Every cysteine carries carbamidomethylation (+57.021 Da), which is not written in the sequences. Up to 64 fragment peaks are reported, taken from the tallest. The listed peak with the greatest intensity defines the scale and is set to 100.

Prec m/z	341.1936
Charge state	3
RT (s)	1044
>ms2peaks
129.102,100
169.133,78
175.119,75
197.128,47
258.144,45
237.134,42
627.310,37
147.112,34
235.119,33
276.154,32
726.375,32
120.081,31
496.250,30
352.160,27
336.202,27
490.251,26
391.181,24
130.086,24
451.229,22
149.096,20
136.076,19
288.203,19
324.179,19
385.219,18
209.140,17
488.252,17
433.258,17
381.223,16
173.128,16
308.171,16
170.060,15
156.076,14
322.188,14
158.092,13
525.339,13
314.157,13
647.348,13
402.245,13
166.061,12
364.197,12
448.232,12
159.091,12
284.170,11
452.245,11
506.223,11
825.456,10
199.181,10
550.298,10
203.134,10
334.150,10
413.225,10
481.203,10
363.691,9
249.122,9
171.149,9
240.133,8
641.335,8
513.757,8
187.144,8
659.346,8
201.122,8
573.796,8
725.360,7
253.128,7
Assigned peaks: y1 +K (147.112) | y2 +E (276.154) | y3 +D (391.181) | y4 +V (490.251) | y5 +H (627.310) | y5^2 (314.157) | y6 +V (726.375) | y6^2 (363.691) | y7^2 +V (413.225) | y8^3 +P (308.171) | b2 +VP (197.128) | y1-H2O (129.102) | y1-NH3 (130.086) | y2-H2O (258.144) | a2 (169.133) | int VVH (336.202) | int HVD (352.160) | int PVVH (433.258) | int VHVD (451.229) | int HVDE (481.203) | int PVVHVD (647.348)
Interpretation: VPVVHVDEK
Match confidence: firm, 99%
Other possibilities: nothing close
PTMs: none | Calculated monoisotopic mass: 1020.5604 Da | Mass error: -1.4 ppm | Matched intensity: 49% | Cleavages seen: 8 of 8 | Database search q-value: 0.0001 | From protein: Nuclear pore membrane glycoprotein 210 (NUP210, Q8TEM1) | Protein positions: 1329-1337 | Stretches of unproven order: none

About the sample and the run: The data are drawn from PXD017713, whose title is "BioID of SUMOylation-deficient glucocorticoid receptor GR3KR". The sample was sourced from Homo sapiens. Experimental condition: strain: Flp-In 293 T-REx; material: cells; genotype: BirA*-GR3KR SUMOylation-deficient glucocorticoid receptor (K277,293,703R), tetracycline-inducible; treatment: dexamethasone; time: 6 h; extract: Strep-Tactin biotin pull-down. Protease: trypsin. Precursors were fragmented using HCD; instrument: LTQ Orbitrap Elite.